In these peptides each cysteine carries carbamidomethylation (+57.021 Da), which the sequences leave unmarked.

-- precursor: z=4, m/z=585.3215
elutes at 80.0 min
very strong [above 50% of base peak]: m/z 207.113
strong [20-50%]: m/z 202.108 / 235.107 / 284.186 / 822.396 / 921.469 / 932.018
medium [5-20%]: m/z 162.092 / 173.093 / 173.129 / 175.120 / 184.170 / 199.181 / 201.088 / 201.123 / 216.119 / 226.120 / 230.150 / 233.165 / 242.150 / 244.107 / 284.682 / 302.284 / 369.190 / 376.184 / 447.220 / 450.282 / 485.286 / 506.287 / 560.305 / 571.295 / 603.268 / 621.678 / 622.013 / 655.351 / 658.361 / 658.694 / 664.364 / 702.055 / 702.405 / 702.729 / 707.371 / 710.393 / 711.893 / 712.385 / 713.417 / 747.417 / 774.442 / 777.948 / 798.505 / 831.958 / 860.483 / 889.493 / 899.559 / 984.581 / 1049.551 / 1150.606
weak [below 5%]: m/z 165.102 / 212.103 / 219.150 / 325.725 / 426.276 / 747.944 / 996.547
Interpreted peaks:
376.184,y4
447.220,y5
560.305,y6
707.371,y7
822.396,y8
921.469,y9
1049.551,y10
1150.606,y11
710.393,y14²⁺
774.442,y15²⁺
831.958,y16²⁺
932.018,y18²⁺
621.678,y18³⁺
664.364,y19³⁺
702.055,y20³⁺
235.107,b2
506.287,b14³⁺
658.361,b6-H2O
207.113,a2
173.129,int(SL-CO)
201.123,int(SL)
230.150,int(TK)
242.150,int(LQ)
622.013,y18³⁺ iso1
Call: SFLQSLDKGLVTKVDFLAGGDK - 0.99
PTMs: none | Formula: C106H172N26O33 | Theoretical neutral mass: 2337.2580 Da | Explained intensity: 55% | Bonds covered: 14 of 21 | Protein match: Uncharacterized protein (Esi_0003_0047, D7FVV2) | Position in protein: 83-104 | Species: Ectocarpus siliculosus | Stretches of unproven order: S1-F2, S5-L6, G9-V11, G19-K22

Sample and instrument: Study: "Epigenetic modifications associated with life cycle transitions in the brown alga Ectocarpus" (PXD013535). Derived from Ectocarpus siliculosus. Sample conditions: strain: Ec32; material: histones from isolated nuclei; extract: acid-extracted histones, SDS-PAGE gel band, protease digest. Proteolytic enzyme: trypsin. MS/MS on Q Exactive HF-X, fragmentation by HCD.